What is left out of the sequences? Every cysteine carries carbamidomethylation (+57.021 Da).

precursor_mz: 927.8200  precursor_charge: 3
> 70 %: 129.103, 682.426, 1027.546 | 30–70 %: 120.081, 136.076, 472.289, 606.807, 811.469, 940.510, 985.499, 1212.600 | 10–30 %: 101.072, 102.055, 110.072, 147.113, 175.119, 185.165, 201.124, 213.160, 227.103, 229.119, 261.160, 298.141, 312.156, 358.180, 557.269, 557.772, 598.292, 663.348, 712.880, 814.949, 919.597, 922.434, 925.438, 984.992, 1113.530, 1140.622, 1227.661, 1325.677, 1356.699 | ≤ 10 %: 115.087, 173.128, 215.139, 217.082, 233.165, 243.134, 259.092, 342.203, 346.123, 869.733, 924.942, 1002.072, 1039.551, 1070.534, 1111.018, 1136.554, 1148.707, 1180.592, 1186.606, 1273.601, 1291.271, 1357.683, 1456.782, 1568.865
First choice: TLNHFDLTNGVLVESLSEEPLPSLR selected as M+1
Certainty: 90%
PTMs: none
Elemental formula: C123H198N32O41
Monoisotopic mass: 2779.4392 Da
Protein: E3 ubiquitin-protein ligase RNF169 (RNF169, Q8NCN4)
Position in protein: 595-619
Measured neutral mass: 2780.438 Da (M+1 peak)
Stretches of unproven order: T1-L2, N3-G10, P20-L21, P22-L24
Fragment ions:
102.055	Imm-E
110.072	Imm-H
120.081	Imm-F
173.128	int SL-CO
175.119	y1
185.165	int VL-CO
201.124	int SL
213.160	int VL
215.139	b2
217.082	int ES
227.103	int EP
229.119	int DL
259.092	int EE
312.156	b3-NH3
342.203	int LVE
346.123	int SEE
472.289	y4
557.269	b10^2+
557.772	b10^2+ 13C
598.292	b11-NH3^2+
606.807	b11^2+
663.348	b12^2+
682.426	y6
712.880	b13^2+
811.469	y7
925.438	b8-NH3
940.510	y8
985.499	b18^2+
1027.546	y9
1113.530	b10
1140.622	y10
1212.600	b11
1227.661	y11
1325.677	b12
1356.699	y12
1568.865	y14

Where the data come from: Organism(s): Homo sapiens. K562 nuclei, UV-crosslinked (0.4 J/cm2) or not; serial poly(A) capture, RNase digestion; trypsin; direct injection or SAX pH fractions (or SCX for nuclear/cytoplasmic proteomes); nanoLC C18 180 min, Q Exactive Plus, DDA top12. The proteins underwent trypsin digestion. For these spectra the fragmentation method was HCD.